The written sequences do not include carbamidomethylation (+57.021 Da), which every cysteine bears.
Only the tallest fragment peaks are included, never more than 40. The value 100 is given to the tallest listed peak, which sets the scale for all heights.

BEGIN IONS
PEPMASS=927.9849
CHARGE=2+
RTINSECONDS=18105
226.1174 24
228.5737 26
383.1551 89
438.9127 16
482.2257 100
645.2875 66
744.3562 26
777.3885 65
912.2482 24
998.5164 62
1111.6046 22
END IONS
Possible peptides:
1. HCLAYVLHTSGTTGIPK | 0.90
Mods: only the fixed ones
Chemical formula: C82H131N23O24S
Protein: Beta-alanine-activating enzyme (AASDH, Q4L235)
Position in protein: 190-206
Stretches of unproven order: H1-A4, H8-K17
Peak identities:
482.23  b4
645.29  b5
744.36  b6
998.52  y10
1111.60  y11

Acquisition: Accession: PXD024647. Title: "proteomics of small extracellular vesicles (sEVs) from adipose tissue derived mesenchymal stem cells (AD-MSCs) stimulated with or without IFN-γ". The sample comes from Homo sapiens. Conditions of this sample: strain: adipose tissue-derived mesenchymal stem cells (passage 4); material: small extracellular vesicles from culture supernatant; treatment: interferon gamma pre-conditioning; medium: serum-free advanced DMEM with GlutaMAX; time: 48 h conditioning; extract: ultracentrifugation-enriched small extracellular vesicles, tryptic digest. Digestion protease: trypsin. MS instrument: Q Exactive HF.